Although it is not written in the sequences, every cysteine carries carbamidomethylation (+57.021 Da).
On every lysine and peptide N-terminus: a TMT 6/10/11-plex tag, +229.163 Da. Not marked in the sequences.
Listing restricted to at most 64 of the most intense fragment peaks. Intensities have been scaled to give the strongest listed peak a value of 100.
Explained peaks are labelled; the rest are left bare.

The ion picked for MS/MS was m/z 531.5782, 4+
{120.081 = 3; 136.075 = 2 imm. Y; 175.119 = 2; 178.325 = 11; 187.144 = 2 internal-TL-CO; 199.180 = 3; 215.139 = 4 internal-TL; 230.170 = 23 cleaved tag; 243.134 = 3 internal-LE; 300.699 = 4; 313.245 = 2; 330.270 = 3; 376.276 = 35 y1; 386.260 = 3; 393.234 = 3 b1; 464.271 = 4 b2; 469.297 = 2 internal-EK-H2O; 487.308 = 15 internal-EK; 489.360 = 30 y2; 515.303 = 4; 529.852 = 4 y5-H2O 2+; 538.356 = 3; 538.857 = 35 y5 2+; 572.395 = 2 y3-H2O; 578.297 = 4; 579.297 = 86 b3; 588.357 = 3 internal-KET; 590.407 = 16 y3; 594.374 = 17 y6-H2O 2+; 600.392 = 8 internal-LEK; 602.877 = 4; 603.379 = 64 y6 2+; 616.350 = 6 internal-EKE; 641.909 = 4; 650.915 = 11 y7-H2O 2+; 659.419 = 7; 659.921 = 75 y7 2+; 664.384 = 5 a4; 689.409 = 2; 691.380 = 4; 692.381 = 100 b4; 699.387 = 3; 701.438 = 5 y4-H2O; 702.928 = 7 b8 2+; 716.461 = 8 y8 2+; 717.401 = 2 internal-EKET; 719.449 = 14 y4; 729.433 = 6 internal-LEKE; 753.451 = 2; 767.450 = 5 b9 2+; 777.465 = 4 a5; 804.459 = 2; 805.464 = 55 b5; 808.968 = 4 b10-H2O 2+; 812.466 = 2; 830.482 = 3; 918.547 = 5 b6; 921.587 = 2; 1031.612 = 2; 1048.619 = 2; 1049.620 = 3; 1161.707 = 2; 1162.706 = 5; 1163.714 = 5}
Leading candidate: YADLLLEKETLK, secure
Modified residues: only the fixed ones
Formula: C90[13C]12H170N17[15N]3O27
Matched intensity: 87%
Cleavages seen: 11 of 11
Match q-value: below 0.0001
Protein match: Cell division cycle 5-like protein (CDC5L, Q99459)
Protein's organism: Homo sapiens
Neutral mass: 2122.284 Da

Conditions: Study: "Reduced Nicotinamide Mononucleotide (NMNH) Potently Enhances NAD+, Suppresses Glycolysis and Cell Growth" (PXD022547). Sample from Homo sapiens. Sample conditions: material: cultured cells. Protease for the digest: trypsin. Fragment spectra were generated by HCD and measured on Orbitrap Fusion Lumos.